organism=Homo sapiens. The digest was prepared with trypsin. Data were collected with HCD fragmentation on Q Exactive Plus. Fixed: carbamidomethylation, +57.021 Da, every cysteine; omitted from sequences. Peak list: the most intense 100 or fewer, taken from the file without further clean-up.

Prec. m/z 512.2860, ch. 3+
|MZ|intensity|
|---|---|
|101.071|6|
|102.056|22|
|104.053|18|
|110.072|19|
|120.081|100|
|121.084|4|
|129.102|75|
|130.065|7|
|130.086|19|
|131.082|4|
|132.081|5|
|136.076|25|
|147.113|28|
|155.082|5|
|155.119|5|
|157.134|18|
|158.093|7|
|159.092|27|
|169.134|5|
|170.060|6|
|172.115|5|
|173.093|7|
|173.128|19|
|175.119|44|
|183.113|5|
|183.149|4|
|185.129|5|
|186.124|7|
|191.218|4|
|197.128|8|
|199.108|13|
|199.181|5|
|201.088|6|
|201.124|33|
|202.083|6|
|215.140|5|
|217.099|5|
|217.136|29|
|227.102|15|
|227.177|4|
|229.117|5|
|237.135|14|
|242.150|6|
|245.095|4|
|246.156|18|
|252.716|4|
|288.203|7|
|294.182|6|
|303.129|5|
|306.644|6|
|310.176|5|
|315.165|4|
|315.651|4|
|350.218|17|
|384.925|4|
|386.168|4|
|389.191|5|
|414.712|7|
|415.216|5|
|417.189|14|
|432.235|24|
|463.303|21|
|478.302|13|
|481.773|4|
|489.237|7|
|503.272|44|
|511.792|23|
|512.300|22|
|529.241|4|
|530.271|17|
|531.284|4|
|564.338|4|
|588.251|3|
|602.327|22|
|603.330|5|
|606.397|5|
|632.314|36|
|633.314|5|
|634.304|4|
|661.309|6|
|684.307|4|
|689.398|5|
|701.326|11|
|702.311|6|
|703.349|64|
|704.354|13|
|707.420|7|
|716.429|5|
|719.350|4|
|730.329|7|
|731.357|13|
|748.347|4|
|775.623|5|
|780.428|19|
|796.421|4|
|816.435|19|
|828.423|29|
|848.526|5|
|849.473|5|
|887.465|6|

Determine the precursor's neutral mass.
It comes to 1533.836 Da, via (m/z − 1.00728) × 3.

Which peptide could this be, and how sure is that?
VHILPFPEINEAR 99%

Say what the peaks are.
- immonium E, 102.056
- immonium H, 110.072
- immonium F, 120.081
- immonium F isotope, 121.084
- y1-NH3, 158.093
- y1, 175.119
- b2, 237.135
- y2, 246.156
- b3, 350.218
- y7 2+, 414.712
- y7 2+ isotope, 415.216
- b4, 463.303
- y4, 489.237
- y5, 602.327
- y5 isotope, 603.330
- b6, 707.420
- y6, 731.357
- y7, 828.423

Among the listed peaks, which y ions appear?
y1, y2, y4, y5, y6 and y7.